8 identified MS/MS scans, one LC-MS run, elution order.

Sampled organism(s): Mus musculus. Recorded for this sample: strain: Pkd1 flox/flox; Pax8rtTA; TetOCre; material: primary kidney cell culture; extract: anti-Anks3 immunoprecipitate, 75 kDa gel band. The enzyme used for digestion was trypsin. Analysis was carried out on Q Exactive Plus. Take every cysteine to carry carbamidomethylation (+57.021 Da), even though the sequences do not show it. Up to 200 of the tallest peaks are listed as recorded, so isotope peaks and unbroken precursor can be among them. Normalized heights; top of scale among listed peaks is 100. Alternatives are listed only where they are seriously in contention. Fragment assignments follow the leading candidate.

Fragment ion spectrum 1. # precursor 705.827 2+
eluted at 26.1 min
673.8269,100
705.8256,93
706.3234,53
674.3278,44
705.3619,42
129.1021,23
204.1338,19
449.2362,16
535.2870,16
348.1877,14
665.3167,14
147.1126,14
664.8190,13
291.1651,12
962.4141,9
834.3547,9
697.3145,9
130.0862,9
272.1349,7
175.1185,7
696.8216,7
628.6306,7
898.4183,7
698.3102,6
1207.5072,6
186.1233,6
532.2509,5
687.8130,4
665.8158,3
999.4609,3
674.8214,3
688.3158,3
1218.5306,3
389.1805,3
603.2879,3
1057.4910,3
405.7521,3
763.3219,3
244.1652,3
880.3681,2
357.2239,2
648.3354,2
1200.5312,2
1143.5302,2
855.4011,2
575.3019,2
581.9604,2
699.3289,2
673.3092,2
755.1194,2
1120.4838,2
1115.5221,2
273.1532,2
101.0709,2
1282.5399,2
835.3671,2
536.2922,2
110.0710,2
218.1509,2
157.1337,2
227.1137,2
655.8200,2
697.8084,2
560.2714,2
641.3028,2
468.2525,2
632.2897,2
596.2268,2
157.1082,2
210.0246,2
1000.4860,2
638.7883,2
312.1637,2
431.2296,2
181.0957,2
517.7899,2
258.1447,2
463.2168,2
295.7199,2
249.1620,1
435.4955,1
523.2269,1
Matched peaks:
y1 +K	147.11
y2 +G	204.13
y3 +S	291.17
y4 +G	348.19
y5 +T	449.24
y7 +AQ	648.34
b2 +RD	272.13
b4 +LM(ox)	532.25
b5 +A	603.29
b6 +C	763.32
b7 +A	834.35
b8 +Q	962.41
b10 +TG	1120.48
b11 +S	1207.51
y1-18	129.10
y1-17	130.09
y2-18	186.12
y3-18	273.15
y5-18	431.23
y6-17	560.27
b4-64	468.25
b8-64	898.42
b9-64	999.46
b9-18^2	523.23
b12-64	1200.53
a3	357.22
precursor-64^2	673.83
precursor-18^2	696.82
precursor-17^2	697.31
precursor^2	705.83
imm Q	101.07
precursor-64^2 isotope	674.33
precursor^2 isotope	706.32
ID: RDLM(ox)ACAQTGSGK, probability 99%
Elemental formula: C54H95N19O21S2 | Theoretical neutral mass: 1409.6391 Da

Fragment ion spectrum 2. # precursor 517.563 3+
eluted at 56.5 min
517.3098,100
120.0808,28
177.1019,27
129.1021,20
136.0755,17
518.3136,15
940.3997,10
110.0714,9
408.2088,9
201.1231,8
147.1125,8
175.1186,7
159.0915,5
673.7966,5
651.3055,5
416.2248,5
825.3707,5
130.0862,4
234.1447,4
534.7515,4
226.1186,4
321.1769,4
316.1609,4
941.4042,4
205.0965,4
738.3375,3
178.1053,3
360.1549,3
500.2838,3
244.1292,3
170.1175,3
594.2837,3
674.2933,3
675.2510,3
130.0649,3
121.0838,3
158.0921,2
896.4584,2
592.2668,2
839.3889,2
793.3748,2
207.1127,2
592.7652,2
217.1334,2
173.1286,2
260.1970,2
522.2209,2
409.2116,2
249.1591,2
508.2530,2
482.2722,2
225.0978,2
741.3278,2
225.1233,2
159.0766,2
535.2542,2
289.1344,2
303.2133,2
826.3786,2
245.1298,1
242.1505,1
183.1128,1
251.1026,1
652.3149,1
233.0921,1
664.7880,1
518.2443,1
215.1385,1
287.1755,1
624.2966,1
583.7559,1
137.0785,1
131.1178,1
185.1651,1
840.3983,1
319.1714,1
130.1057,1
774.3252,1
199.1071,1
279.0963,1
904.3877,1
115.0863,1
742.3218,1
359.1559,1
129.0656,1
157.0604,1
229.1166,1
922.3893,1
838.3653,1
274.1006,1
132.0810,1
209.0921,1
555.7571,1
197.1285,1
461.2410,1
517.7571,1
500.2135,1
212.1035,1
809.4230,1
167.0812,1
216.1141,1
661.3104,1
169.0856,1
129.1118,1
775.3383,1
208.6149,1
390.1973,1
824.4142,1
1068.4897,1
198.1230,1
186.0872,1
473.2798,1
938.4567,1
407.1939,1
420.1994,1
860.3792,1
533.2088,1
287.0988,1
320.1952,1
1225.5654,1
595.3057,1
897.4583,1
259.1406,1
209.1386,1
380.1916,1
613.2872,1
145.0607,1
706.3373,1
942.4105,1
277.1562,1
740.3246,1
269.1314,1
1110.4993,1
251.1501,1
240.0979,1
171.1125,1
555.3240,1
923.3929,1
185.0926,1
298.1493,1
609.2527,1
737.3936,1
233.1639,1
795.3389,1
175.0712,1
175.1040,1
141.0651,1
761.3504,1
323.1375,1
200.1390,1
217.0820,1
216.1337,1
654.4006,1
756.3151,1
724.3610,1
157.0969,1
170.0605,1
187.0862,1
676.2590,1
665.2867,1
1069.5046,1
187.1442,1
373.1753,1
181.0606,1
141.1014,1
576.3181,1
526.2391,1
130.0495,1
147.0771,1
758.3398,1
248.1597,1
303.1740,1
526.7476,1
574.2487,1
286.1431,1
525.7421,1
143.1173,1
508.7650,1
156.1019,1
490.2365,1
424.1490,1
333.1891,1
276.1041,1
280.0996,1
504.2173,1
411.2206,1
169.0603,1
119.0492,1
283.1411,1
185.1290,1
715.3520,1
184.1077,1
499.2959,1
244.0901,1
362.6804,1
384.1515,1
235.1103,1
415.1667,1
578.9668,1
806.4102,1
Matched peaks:
y1 +K	147.11
y2 +S	234.14
y3 +S	321.18
y4 +S	408.21
y5 +W	594.28
y6 +G	651.31
y7 +S	738.34
y8 +S	825.37
y9 +D	940.40
y10 +K	1068.49
y10^2	534.75
y11^2 +D	592.27
y12^2 +Y	673.80
b2 +GF	205.10
y1-18	129.10
y1-17	130.09
y2-18	216.13
y4-18	390.20
y5-17^2	289.13
y9-18	922.39
y10-18^2	525.74
y10-17^2	526.24
y11-17^2	583.76
y12-18^2	664.79
b2-18	187.09
b7-18	795.34
a2	177.10
internal SG	145.06
internal SS-28	147.08
internal SS-18	157.06
internal SS	175.07
internal DK	244.13
internal YD-28	251.10
internal YD	279.10
internal DKD	359.16
internal YDK	407.19
internal YDKD	522.22
imm F	120.08
imm Y	136.08
imm W	159.09
imm F isotope	121.08
imm Y isotope	137.08
a2 isotope	178.11
y4 isotope	409.21
y10^2 isotope	535.25
y11^2 isotope	592.77
y6 isotope	652.31
y12-18^2 isotope	665.29
y12^2 isotope	674.29
y8 isotope	826.38
y9-18 isotope	923.39
y9 isotope	941.40
y9 2nd isotope	942.41
ID: GFYDKDSSGWSSSK, probability 99%
Elemental formula: C68H95N17O25 | Theoretical neutral mass: 1549.6685 Da | Protein match: ATP-dependent RNA helicase DDX3X (Ddx3x, Q62167)

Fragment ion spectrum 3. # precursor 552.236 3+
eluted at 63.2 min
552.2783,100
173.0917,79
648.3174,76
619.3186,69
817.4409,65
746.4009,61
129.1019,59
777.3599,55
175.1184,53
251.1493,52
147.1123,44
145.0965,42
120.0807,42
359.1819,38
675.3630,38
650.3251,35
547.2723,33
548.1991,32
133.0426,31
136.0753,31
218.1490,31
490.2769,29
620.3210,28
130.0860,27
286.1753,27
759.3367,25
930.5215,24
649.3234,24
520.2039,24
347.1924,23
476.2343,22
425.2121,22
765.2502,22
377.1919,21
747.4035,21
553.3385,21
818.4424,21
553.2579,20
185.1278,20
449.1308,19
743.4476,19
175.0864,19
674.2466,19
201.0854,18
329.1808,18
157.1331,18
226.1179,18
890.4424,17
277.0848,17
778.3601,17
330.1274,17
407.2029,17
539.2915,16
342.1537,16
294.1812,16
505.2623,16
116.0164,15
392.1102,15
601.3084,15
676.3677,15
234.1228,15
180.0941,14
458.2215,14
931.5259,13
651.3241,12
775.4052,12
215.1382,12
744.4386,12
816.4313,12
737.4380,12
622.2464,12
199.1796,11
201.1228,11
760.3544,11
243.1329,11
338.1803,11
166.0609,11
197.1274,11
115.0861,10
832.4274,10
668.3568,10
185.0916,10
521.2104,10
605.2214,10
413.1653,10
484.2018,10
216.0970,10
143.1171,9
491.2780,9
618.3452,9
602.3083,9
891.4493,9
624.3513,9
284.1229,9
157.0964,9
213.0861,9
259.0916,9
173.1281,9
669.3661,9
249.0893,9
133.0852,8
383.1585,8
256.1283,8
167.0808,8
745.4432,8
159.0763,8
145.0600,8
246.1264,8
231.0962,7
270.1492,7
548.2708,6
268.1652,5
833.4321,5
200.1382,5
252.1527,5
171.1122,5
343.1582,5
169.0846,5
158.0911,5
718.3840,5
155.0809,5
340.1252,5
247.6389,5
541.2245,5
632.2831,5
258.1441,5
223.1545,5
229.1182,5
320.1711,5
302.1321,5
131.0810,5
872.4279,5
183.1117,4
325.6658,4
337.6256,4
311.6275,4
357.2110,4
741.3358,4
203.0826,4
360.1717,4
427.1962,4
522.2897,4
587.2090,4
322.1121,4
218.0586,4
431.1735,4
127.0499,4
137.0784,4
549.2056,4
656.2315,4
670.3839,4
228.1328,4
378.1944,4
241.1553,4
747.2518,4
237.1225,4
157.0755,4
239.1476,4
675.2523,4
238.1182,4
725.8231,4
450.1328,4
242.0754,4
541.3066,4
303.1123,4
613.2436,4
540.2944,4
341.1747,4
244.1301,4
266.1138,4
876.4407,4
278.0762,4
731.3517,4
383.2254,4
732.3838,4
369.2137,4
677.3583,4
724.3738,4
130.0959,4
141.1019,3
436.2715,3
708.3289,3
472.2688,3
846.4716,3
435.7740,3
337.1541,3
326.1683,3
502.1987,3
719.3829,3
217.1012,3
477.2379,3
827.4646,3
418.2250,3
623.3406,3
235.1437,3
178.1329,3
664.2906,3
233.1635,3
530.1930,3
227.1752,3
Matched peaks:
y1 +K	147.11
y2 +A	218.15
y3 +E	347.19
y4 +E	476.23
y5 +A	547.27
y6 +T	648.32
y7 +E	777.36
y8 +L	890.44
b2 +M(ox)E	277.08
b3 +D	392.11
b4 +G	449.13
b5 +V	548.20
b6 +G	605.22
b7 +C	765.25
y1-18	129.10
y1-17	130.09
y2-18	200.14
y2-17	201.12
y3-18	329.18
y4-18	458.22
y8-18	872.43
b2-64	213.09
b5-64	484.20
b5-18	530.19
b6-64	541.22
b6-18	587.21
a2	249.09
a5	520.20
internal ETA-18	284.12
internal ETA	302.13
internal AEE	330.13
internal ETAE	431.17
imm C(cam)	133.04
b4 isotope	450.13
y4 isotope	477.24
a5 isotope	521.21
y5 isotope	548.27
b5 isotope	549.21
y6 isotope	649.32
y7 isotope	778.36
y8 isotope	891.45
ID: M(ox)EDGVGCLETAEEAK, probability 99%
Elemental formula: C65H107N17O29S2 | Theoretical neutral mass: 1653.6862 Da | Protein match: Myosin-9 (Myh9, Q8VDD5)

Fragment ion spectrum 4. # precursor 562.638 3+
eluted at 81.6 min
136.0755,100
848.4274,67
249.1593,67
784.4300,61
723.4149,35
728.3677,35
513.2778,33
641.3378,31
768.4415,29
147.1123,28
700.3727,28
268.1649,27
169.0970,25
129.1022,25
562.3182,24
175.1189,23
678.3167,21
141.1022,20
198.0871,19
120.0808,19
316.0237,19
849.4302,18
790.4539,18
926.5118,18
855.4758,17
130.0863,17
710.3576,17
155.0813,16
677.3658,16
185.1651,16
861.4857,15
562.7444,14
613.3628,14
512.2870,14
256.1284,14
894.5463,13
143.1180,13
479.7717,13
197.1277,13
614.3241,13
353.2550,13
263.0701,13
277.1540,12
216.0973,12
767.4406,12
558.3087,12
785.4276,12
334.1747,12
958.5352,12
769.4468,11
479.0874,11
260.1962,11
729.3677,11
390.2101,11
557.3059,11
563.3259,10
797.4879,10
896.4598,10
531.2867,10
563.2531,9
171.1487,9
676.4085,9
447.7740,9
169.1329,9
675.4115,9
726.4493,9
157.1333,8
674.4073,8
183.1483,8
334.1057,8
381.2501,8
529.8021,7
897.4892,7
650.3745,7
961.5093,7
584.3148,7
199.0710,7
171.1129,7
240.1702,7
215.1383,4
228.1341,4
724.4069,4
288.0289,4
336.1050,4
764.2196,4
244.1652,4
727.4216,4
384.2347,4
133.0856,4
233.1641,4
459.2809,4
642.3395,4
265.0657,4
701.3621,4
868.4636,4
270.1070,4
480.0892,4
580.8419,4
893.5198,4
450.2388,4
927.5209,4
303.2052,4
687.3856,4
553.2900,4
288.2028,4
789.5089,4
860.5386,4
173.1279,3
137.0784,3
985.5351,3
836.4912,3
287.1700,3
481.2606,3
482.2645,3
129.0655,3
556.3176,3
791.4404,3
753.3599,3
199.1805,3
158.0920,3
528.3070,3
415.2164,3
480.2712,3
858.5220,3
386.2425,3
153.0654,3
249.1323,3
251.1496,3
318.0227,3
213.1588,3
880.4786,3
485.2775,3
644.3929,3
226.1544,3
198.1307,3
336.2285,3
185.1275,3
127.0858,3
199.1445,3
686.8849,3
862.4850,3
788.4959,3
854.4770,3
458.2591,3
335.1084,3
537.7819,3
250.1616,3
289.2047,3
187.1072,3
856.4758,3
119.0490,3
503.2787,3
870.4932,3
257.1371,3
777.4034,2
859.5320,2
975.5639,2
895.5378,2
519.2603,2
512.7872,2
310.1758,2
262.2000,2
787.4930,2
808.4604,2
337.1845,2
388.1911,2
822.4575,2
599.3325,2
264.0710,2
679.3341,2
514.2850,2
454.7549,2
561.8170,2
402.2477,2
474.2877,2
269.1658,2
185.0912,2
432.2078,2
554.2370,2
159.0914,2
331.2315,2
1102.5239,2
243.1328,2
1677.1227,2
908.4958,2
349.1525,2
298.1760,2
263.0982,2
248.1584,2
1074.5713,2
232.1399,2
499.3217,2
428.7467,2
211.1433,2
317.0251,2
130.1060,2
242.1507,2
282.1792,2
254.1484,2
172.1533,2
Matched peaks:
y1 +K	147.11
y3 +GV	303.21
y4 +M(ox)	450.24
y6 +NL	677.37
y7 +I	790.45
y8 +A	861.49
y9 +P	958.54
y9^2	479.77
b4	384.23
b5 +E	513.28
b6 +A	584.31
b7 +G	641.34
b8 +S	728.37
b10 +PA	896.46
y1-18	129.10
y1-17	130.09
y4-64	386.24
y5-64	499.32
y6-64	613.36
y7-64	726.45
y8-64	797.49
y9-64	894.55
y9-64^2	447.77
b8-18	710.36
b12-18^2	553.29
a6	556.32
a8	700.37
a10	868.46
y1-18 isotope	130.11
y9^2 isotope	480.27
b5 isotope	514.29
b7 isotope	642.34
b8 isotope	729.37
y8 isotope	862.49
ID: RGGLEAGSPAINLM(ox)GVK, probability 99%
Elemental formula: C71H124N22O23S | Theoretical neutral mass: 1684.8930 Da | Protein match: Protein mono-ADP-ribosyltransferase PARP9 (Parp9, Q8CAS9)
Probably co-isolated: YLGLM(ox)ENLR (2+, m/z 562.79): y1 175.12, b2 277.15, y2 288.20, b3 334.17, y3 402.25, y4 531.29, y7 848.43, y8 961.51

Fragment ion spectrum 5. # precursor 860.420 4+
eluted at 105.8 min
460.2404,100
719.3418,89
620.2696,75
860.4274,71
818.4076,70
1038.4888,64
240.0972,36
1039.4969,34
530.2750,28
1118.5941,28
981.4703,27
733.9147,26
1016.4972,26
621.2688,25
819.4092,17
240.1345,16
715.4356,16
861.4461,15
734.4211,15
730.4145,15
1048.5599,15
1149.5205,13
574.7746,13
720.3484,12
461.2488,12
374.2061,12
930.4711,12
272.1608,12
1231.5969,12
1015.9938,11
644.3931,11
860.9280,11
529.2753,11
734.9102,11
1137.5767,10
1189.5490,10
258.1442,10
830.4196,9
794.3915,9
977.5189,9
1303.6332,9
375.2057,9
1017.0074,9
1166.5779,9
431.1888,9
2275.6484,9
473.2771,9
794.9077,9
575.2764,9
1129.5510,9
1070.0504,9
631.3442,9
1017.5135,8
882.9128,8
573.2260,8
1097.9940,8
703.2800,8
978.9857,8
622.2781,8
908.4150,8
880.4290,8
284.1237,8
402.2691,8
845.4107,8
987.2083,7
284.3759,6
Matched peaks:
y4	460.24
y5 +C	620.27
y6 +V	719.34
y7 +V	818.41
y8 +Y	981.47
y9 +G	1038.49
b2 +KE	258.14
b5 +PLY	631.34
b6 +V	730.41
b11	1231.60
b14^2 +KEV	794.39
b16^2 +AT	880.43
b19^2 +VDG	1015.99
y10-17	1149.52
y10-18^2	574.77
b2-18	240.13
b18-17^2	978.99
internal VAT	272.16
internal PLY	374.21
internal PLYV	473.28
y10-18^2 isotope	575.28
y5 isotope	621.27
y5 2nd isotope	622.28
y6 isotope	720.35
y7 isotope	819.41
b19^2 isotope	1016.50
b19^2 2nd isotope	1017.01
b19^2 3rd isotope	1017.51
y9 isotope	1039.50
ID: KEPLYVGVDDDKEVATVDGLEQGYVVCPSEK, probability 90%
Elemental formula: C150H236N36O54S | Theoretical neutral mass: 3437.6548 Da | Protein match: ATP-dependent RNA helicase DDX18 (Ddx18, Q8K363)

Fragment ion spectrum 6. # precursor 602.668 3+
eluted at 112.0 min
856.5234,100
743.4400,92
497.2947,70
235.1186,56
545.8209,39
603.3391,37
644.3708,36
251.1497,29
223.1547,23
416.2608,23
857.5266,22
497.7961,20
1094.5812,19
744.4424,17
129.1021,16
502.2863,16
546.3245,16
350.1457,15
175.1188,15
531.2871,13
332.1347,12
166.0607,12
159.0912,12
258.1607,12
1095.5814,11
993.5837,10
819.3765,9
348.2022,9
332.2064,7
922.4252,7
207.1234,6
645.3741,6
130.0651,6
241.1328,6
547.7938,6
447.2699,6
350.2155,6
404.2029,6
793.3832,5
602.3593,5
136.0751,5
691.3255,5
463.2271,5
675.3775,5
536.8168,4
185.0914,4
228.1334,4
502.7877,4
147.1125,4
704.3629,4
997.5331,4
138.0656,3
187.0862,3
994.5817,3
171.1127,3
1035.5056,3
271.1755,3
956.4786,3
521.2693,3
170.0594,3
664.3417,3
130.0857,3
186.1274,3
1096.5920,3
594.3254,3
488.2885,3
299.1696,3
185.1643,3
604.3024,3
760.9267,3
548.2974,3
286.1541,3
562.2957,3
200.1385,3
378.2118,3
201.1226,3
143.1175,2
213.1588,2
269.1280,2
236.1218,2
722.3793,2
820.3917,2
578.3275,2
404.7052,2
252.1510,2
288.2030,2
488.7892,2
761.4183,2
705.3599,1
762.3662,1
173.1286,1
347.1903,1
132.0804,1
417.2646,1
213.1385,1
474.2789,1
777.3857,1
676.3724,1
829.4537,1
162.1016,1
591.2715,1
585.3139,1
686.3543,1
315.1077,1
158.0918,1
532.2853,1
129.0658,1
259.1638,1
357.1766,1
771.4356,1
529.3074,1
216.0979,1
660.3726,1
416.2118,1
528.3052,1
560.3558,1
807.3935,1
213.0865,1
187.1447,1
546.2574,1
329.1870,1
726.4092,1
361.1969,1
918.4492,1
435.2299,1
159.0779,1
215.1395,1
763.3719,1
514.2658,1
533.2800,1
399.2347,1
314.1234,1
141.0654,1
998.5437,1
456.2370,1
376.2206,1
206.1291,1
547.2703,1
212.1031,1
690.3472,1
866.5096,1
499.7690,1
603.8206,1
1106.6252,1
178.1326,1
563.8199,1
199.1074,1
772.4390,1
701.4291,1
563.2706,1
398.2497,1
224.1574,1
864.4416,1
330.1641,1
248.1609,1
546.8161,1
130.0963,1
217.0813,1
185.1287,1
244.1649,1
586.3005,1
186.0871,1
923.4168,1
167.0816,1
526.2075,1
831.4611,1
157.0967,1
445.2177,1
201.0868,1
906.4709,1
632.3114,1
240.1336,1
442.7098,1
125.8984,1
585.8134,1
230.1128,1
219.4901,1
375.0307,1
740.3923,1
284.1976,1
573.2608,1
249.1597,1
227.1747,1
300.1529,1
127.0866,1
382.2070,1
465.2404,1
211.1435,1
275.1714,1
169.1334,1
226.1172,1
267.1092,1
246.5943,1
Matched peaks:
y1 +R	175.12
y5	529.31
y7 +EI	771.44
y9 +PE	997.53
y10 +P	1094.58
y10^2	547.79
y15^2	760.93
b2 +WV	286.15
b3 +L	399.23
y1-17	158.09
a2	258.16
imm W	159.09
a2 isotope	259.16
y10^2 isotope	548.30
y7 isotope	772.44
y9 isotope	998.54
y10 isotope	1095.58
y10 2nd isotope	1096.59
ID: WVLGGAKPPEEISLGPR, probability 90%
Elemental formula: C83H132N22O23 | Theoretical neutral mass: 1804.9836 Da | Protein match: Rho GTPase-activating protein SYDE1 (Syde1, Q9DBZ9)

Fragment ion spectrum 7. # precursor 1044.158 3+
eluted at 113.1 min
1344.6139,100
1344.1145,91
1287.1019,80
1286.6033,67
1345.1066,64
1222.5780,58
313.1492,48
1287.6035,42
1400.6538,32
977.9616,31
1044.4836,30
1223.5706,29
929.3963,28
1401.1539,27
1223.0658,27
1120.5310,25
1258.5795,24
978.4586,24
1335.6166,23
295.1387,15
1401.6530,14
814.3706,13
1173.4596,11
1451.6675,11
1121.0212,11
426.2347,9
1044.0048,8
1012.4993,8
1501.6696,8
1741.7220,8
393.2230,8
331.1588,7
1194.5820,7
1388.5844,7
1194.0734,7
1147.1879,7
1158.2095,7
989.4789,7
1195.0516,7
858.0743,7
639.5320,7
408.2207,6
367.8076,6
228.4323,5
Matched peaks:
y3 +AFR	393.22
y6 +EYE	814.37
y7 +D	929.40
y9 +ED	1173.46
y11 +SK	1388.58
y12 +L	1501.67
y16^2	977.96
y19^2 +GID	1120.53
y20^2 +F	1194.07
y21^2 +G	1222.58
y23^2 +GA	1286.60
y24^2 +D	1344.11
y25^2 +I	1400.65
b4	331.16
y24-17^2	1335.62
b4-18	313.15
b5-18	426.23
y16^2 isotope	978.46
y20^2 isotope	1194.58
y23^2 isotope	1287.10
y23^2 2nd isotope	1287.60
y24^2 isotope	1344.61
y24^2 2nd isotope	1345.11
y25^2 isotope	1401.15
y25^2 2nd isotope	1401.65
ID: GATTIDGAGFGIDRPAELSKEDDEYEAFR, probability 90%
Elemental formula: C135H204N36O50 | Theoretical neutral mass: 3129.4527 Da | Protein match: SURP and G-patch domain-containing protein 1 (Sugp1, Q8CH02)

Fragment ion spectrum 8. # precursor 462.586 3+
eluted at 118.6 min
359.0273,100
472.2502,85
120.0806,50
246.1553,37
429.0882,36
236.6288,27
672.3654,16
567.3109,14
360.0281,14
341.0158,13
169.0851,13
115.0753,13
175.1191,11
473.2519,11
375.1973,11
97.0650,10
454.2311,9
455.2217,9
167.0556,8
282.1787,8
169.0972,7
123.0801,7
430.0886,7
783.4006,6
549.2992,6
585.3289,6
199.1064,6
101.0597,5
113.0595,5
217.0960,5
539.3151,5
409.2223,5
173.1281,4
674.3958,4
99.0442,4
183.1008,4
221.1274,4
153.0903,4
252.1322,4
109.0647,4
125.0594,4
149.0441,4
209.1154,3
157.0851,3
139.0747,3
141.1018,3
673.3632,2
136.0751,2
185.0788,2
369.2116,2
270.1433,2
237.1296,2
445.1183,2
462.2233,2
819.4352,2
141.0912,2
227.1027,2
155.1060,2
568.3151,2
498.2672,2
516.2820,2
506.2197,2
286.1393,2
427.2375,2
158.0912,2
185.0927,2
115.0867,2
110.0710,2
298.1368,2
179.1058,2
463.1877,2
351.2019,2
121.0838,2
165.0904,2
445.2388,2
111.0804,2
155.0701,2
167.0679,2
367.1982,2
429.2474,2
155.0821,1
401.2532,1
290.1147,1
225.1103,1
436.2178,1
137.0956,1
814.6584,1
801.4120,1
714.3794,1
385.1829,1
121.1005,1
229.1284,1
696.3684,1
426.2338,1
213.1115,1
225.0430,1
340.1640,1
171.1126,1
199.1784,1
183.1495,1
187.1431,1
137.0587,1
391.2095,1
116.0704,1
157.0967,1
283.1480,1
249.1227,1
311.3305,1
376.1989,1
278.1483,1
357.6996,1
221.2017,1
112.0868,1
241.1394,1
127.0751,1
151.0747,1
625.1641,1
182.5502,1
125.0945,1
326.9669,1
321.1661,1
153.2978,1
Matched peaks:
y1 +R	175.12
y2 +A	246.16
y3 +E	375.20
y4 +P	472.25
y4^2	236.63
y5 +L	585.33
y6 +S	672.37
y7 +F	819.44
b2 +SP	185.09
b3 +T	286.14
b5 +PA	454.23
b6 +L	567.31
b7 +F	714.38
b8 +S	801.41
y1-17	158.09
y2-17	229.13
y4-17	455.22
b5-18	436.22
b6-18	549.30
b7-18	696.37
b8-18	783.40
a2	157.10
a5	426.23
a6	539.32
internal PA-28	141.10
internal PA	169.10
internal PT-28	171.11
internal PT	199.11
internal PE	227.10
internal TPA-18	252.13
internal TPA	270.14
internal PAL	282.18
internal PEA	298.14
internal PTPA	367.20
internal PALF	429.25
internal PALFS	516.28
imm R-17	112.09
imm F	120.08
imm F isotope	121.08
y4^2 isotope	237.13
y3 isotope	376.20
y4 isotope	473.25
b6 isotope	568.32
y6 isotope	673.36
ID: SPTPALFSLPEAR, probability 99%
Elemental formula: C63H100N16O19 | Theoretical neutral mass: 1384.7351 Da | Protein match: THO complex subunit 1 (Thoc1, Q8R3N6)